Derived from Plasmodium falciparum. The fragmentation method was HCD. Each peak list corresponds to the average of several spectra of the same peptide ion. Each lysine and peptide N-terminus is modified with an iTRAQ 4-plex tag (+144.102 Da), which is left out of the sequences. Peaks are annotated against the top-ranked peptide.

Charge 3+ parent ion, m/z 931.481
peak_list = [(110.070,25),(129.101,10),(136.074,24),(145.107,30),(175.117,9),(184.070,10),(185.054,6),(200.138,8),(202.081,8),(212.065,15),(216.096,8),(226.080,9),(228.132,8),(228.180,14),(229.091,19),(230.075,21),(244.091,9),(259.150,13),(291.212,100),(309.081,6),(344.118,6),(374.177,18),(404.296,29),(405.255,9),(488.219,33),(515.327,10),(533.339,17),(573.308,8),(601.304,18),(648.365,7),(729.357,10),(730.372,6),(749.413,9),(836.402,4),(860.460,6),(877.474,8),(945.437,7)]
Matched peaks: 291.212 y1, 404.296 y2, 533.339 y3, 648.365 y4, 749.413 y5, 877.474 y6, 259.150 b1, 374.177 b2, 488.219 b3, 601.304 b4, 729.357 b5, 945.437 b7, 730.372 b10(2+), 515.327 y3-18, 836.402 b12-17(2+), 573.308 a4, 200.138 internal-NI-28, 202.081 internal-DN-28, 228.132 internal-NI, 230.075 internal-DN, 344.118 internal-NDN, 145.107 tag ion
Proposed peptide: NDNIQTDEIKNDNIQTDEIK (high)
Intensity explained: 68% | Taxon: Plasmodium falciparum